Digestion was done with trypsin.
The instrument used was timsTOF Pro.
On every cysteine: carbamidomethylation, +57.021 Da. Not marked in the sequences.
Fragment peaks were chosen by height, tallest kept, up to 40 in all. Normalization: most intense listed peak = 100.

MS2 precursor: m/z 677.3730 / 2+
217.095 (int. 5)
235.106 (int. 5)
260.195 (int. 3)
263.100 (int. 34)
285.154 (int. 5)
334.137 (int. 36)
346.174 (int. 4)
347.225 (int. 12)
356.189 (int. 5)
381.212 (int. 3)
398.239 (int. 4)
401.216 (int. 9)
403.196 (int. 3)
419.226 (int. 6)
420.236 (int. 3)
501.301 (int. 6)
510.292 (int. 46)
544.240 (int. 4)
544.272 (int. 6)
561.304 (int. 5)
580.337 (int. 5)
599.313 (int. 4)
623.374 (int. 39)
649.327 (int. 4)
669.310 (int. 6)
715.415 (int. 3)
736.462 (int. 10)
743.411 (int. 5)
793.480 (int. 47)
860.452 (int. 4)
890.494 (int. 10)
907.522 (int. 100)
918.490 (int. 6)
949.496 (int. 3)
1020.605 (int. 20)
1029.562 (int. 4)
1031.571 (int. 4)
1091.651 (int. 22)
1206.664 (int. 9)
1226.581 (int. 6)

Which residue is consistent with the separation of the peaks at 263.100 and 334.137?
The peaks are 71.037 apart, matching alanine (A) with residue mass 71.037.

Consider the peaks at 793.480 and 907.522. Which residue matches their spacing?
Measured gap 114.042 versus residue mass 114.043: a match to asparagine (N).

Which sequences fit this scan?
FDAINGIIYSLK, 99%

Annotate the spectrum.
235.106 [a2] | 260.195 [y2] | 263.100 [b2] | 285.154 [int ING] | 334.137 [b3] | 347.225 [y3] | 356.189 [int AING] | 398.239 [int INGI] | 510.292 [y4] | 544.240 [b5-NH3] | 623.374 [y5] | 736.462 [y6] | 793.480 [y7] | 890.494 [y8-NH3] | 907.522 [y8] | 1020.605 [y9] | 1091.651 [y10] | 1206.664 [y11]